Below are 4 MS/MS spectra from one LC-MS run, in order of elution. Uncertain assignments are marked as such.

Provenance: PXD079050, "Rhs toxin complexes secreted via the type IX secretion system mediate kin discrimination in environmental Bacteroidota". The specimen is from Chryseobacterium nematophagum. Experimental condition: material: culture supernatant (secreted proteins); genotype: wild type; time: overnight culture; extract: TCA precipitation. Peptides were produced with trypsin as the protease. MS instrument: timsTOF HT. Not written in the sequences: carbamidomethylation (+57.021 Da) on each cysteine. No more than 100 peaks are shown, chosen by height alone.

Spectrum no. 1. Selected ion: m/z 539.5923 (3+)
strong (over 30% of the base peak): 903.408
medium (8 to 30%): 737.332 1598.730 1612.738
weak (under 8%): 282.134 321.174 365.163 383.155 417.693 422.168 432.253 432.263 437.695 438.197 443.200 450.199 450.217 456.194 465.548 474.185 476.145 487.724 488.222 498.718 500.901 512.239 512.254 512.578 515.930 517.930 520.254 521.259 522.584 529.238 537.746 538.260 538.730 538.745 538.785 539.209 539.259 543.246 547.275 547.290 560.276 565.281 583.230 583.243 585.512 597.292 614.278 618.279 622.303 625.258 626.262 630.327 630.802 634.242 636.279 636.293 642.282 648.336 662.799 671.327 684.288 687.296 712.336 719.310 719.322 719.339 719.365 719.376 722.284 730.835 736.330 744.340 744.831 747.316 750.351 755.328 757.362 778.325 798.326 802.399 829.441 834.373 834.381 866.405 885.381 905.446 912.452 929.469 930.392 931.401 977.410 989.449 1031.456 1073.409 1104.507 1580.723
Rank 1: KYMAQQM(ox)ATDKER selected as M+1
Conf.: 90%
Explained intensity: 14%
Cleavages seen: 9 of 12
Protein match: Dipeptidyl-peptidase (D1632_14850, A0A3M7L9F0)
Identified fragments: 432.253 = y3 +KER | 547.290 = y4 +D | 648.336 = y5 +T | 719.365 = y6 +A | 866.405 = y7 +M(ox) | 597.292 = y10^2 +AQQ | 662.799 = y11^2 +M | 744.340 = y12^2 +Y | 622.303 = b5 | 750.351 = b6 +Q | 630.327 = y5-H2O | 1104.507 = y9-H2O | 565.281 = y10-CH4SO^2 | 630.802 = y11-CH4SO^2 | 712.336 = b12-H2O^2 | 539.259 = p^3

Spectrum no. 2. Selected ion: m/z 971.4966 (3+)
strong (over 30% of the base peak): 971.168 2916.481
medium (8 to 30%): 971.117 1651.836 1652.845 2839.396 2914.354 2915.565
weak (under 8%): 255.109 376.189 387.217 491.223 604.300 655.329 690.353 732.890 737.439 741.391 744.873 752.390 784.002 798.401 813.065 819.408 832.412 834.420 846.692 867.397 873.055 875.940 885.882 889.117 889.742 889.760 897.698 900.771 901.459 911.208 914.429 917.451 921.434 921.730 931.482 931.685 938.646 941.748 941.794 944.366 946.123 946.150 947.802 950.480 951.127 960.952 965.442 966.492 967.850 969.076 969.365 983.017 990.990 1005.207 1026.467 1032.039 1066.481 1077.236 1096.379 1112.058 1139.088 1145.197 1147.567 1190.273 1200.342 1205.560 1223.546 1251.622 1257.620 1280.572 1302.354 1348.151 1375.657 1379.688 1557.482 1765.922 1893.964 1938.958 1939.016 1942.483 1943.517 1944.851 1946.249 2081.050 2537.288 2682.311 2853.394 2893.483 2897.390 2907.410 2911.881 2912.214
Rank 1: VYRVGDEFVVSSAKN(deam)IESVEVIDGSGR
Conf.: 55%
Lower-ranked matches: VYRVGDEFVVSSAKNIESVEVIDGSGR selected as M+1 (5%)
Identified fragments for the first candidate: 376.189 = y4 | 491.223 = y5 +D | 604.300 = y6 +I | 832.412 = y8 +EV | 931.482 = y9 +V | 1147.567 = y11 +ES | 1375.657 = y13 +N(deam)I | 752.390 = y14^2 +K | 1112.058 = y21^2 | 690.353 = b6 | 819.408 = b7 +E | 1251.622 = b11 | 1765.922 = b16 | 2081.050 = b19 +ESV | 2537.288 = b23 | 1032.039 = b19-H2O^2

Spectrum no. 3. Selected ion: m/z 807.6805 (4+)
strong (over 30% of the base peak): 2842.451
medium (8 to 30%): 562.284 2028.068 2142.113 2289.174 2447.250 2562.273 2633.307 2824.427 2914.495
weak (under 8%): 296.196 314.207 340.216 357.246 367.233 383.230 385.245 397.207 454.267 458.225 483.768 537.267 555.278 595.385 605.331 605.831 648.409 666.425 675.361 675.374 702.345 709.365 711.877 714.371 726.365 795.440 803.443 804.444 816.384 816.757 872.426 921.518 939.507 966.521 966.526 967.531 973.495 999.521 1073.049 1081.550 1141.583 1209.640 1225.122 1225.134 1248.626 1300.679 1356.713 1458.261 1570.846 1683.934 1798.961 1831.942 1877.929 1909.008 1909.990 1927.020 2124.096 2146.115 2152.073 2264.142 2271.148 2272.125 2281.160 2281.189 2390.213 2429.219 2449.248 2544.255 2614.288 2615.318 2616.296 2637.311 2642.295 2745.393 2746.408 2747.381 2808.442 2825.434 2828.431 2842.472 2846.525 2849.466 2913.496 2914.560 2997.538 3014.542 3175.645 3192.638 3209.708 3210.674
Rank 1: LVTAPLAN(deam)GTFNTQDLTLFKDYKLPSSSGK
Conf.: 80%
Lower-ranked matches: LVTAPLANGTFNTQDLTLFKDYKLPSSSGK selected as M+1 (15%)
Identified fragments for the first candidate: 562.284 = y6 | 675.361 = y7 +L | 966.526 = y9 +YK | 483.768 = y9^2 | 1081.550 = y10 +D | 1209.640 = y11 +K | 605.331 = y11^2 | 1356.713 = y12 +F | 1570.846 = y14 +TL | 1683.934 = y15 +L | 1798.961 = y16 +D | 1927.020 = y17 +Q | 2028.068 = y18 +T | 2142.113 = y19 +N | 2289.174 = y20 +F | 2390.213 = y21 +T | 2447.250 = y22 +G | 2562.273 = y23 +N(deam) | 2633.307 = y24 +A | 2746.408 = y25 +L | 2914.495 = y27 +AP | 314.207 = b3 +LVT | 385.245 = b4 +A | 595.385 = b6 +PL | 666.425 = b7 +A | 939.507 = b10 +N(deam)GT | 1909.008 = y17-H2O | 2124.096 = y19-H2O | 2271.148 = y20-H2O | 2429.219 = y22-H2O | 2544.255 = y23-H2O | 2615.318 = y24-H2O | 2997.538 = y28-H2O | 296.196 = b3-H2O | 367.233 = b4-H2O | 648.409 = b7-H2O | 383.230 = int. TAPL | 397.207 = int. PLAN(deam) | 458.225 = int. TQDL | 555.278 = int. PLAN(deam)GT | 605.831 = y11^2+i | 967.531 = y9+i

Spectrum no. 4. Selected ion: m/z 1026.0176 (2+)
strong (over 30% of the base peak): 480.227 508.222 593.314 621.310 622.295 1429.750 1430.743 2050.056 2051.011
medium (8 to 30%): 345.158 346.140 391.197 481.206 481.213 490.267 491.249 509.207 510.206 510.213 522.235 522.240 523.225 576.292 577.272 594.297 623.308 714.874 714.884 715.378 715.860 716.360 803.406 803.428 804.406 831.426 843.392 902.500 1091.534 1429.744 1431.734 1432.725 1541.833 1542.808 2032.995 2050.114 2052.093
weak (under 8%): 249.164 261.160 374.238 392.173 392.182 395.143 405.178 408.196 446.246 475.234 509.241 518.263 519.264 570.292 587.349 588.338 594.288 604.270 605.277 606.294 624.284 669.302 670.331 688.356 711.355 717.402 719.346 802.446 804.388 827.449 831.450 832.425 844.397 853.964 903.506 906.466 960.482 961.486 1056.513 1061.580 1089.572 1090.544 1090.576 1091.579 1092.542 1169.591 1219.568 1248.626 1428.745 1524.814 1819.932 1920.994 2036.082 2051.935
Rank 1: MVNYIPIEGMVSQN(deam)VLNK selected as M+1
Conf.: 65%
Lower-ranked matches: MVNYIPIEGMVSQ(deam)NVLNK selected as M+1 (25%)
Identified fragments for the first candidate: 261.160 = y2 +NK | 374.238 = y3 +L | 588.338 = y5 +N(deam)V | 803.428 = y7 +SQ | 902.500 = y8 +V | 1090.544 = y10 +GM | 1429.744 = y13 +PIE | 1542.808 = y14 +I | 1819.932 = y16 +NY | 345.158 = b3 +MVN | 508.222 = b4 +Y | 621.310 = b5 +I | 831.450 = b7 +PI | 960.482 = b8 +E | 1524.814 = y14-H2O | 604.270 = b5-NH3 | 480.227 = a4 | 593.314 = a5 | 391.197 = int. NYI | 490.267 = int. VNYI | 605.277 = b5-NH3+i | 903.506 = y8+i | 961.486 = b8+i | 1430.743 = y13+i | 1431.734 = y13+2i